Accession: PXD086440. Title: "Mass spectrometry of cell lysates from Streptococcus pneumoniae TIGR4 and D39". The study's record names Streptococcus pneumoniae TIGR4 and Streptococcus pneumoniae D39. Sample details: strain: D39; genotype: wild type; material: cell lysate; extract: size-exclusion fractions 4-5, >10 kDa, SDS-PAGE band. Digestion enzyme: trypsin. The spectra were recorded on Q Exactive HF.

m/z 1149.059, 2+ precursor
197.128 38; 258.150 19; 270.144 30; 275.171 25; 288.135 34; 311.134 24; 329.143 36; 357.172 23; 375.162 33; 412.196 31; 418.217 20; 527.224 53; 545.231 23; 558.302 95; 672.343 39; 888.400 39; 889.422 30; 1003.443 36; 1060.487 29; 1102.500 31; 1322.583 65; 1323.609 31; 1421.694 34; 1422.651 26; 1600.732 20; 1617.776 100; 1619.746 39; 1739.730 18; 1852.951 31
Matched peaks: 275.171 y2, 558.302 y4, 672.343 y5, 1003.443 y8, 1102.500 y9, 1322.583 y11, 1421.694 y12, 1617.776 y14, 258.150 y2-NH3, 329.143 b4-H2O, 197.128 int(PV), 412.196 int(PWQ), 527.224 int(ENPW)
Putative peptide: ASSTVSFPVVGYVDSENPWQK (very likely)
PTMs: none | Explained intensity: 57% | Bond coverage: 8 of 20 | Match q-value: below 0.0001 | Protein match: Proline dipeptidase PepQ (pepQ, A0A0H2ZNZ1) | Position in protein: 64-84 | Order not shown by the fragments: A1-F7, P8-V9, G11-Y12, D14-E16, P18-W19, Q20-K21